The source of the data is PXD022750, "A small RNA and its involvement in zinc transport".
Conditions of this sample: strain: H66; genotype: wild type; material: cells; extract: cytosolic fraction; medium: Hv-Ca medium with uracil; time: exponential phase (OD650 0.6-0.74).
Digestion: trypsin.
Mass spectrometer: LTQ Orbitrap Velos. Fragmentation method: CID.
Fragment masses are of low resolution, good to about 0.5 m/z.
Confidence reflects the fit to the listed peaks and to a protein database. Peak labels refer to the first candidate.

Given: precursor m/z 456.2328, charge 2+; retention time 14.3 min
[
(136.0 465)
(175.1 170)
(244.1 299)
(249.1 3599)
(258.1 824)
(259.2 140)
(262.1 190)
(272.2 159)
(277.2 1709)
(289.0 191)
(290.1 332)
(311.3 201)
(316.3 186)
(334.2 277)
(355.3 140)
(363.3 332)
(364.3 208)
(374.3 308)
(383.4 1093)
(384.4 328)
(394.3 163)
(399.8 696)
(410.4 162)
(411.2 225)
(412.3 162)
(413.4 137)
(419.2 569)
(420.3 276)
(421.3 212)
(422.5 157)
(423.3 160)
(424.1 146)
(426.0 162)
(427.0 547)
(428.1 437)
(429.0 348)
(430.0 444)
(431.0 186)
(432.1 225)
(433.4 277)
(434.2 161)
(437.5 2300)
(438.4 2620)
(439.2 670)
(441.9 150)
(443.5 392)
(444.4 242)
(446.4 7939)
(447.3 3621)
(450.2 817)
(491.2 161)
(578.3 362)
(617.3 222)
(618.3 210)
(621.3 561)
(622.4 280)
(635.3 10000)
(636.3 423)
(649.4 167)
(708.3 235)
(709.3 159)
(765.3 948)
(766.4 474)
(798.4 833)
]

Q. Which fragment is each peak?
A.
363.3 → y_3 +TSR
450.2 → y_4 +S
578.3 → y_5 +Q
635.3 → y_6 +G
798.4 → y_7 +Y
399.8 → y_7++
277.2 → b_2 +LY
334.2 → b_3 +G
244.1 → y_2-H2O
617.3 → y_6-H2O
249.1 → a_2
136.0 → imm Y
636.3 → y_6 iso1

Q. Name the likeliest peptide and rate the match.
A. LYGQSTSR (prob. 0.99)